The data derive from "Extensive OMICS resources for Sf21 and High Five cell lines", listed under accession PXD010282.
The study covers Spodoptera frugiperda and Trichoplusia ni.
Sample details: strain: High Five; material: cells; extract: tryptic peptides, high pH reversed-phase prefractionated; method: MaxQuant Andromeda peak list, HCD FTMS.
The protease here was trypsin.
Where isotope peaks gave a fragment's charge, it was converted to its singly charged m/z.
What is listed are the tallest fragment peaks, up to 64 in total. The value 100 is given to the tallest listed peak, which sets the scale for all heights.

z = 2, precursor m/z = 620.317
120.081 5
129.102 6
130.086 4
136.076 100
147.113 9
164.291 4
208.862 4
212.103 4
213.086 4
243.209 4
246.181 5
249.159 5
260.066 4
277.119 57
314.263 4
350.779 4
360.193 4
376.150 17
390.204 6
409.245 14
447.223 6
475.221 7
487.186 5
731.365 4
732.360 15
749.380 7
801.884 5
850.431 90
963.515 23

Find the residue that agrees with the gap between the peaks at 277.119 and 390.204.
The gap is 113.085, which matches leucine or isoleucine (L/I), residue mass 113.084.

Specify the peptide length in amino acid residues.
10 residues long.

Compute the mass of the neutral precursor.
The m/z less the proton mass (1.00728), all multiplied by 2, is 1238.619 Da.

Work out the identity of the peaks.
y1	147.113
y2	246.181
y3	409.245
y6	749.380
y7	850.431
y8	963.515
b2	277.119
b3	390.204
y1-18	129.102
y1-17	130.086
y6-17	732.360
internal PD	213.086
internal PDY	376.150
internal PDYV	475.221
imm Y	136.076

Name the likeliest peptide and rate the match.
[Acetyl]-AYLTQPDYVK
Probability: 99%
Competing matches: nothing close

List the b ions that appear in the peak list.
b2 and b3.

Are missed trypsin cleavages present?
No missed cleavages.

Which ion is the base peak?
m/z 136.076 is due to imm Y, that is, the immonium ion of tyrosine.

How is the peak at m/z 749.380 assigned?
m/z: 749.380 | Ion: y6 | Description: the last 6 residues (QPDYVK), charge 1+